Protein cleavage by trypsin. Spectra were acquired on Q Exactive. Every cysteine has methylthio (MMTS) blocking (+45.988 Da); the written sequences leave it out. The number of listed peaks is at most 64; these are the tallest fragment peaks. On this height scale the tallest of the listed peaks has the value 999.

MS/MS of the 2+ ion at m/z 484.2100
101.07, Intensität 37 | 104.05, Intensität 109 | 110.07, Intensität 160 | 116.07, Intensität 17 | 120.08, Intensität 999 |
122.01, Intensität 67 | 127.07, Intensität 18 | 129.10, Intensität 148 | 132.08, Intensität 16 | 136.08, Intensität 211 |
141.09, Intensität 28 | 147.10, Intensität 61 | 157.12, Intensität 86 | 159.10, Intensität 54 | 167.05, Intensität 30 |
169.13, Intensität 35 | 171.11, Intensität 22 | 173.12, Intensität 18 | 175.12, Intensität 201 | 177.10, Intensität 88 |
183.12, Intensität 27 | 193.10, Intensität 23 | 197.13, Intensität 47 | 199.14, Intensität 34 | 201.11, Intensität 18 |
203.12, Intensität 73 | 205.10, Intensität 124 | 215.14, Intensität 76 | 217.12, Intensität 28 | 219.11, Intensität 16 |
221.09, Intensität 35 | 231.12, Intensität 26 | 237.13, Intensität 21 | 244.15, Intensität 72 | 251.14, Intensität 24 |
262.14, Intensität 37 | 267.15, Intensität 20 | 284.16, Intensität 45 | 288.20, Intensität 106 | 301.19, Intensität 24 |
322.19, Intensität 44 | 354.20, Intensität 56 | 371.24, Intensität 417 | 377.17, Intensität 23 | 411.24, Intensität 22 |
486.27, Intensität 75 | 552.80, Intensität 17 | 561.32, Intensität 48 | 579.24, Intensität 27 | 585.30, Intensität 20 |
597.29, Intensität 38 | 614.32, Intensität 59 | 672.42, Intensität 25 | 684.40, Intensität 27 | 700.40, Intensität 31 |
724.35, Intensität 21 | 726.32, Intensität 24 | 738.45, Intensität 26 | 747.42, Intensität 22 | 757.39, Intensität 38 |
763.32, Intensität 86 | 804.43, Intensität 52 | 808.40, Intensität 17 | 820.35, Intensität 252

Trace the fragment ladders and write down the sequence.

With a charge of 2+, the precursor at m/z 484.2100 amounts to 966.405 Da as a neutral molecule.

Reading the y ions from the C-terminus, with water plus a proton (19.018) as the start:
y1 175.12: +156.10 = R
y3 371.24: +196.12 = maybe P + V; order not shown
y4 486.27: +115.03 = D
y5 614.32: +128.05 = Q
y6 763.32: +149.00 = C(+45.99)
y7 820.35: +57.03 = G
Last y ion to MH+: 147.06 = F

Reading, N- to C-terminus: FGCQD<196.12>R (unresolved stretches are given as masses).

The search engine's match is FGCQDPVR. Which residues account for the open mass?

196.12 = PV (calculated 196.121)
Its calculated mass is 966.405 Da, and the precursor gives 966.405.

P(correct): 0.99
Identified fragments:
  175.12 y1 +R
  371.24 y3 +PV
  486.27 y4 +D
  614.32 y5 +Q
  763.32 y6 +C
  820.35 y7 +G
  205.10 b2 +FG
  177.10 a2
  197.13 int. PV
  101.07 immonium Q
  120.08 immonium F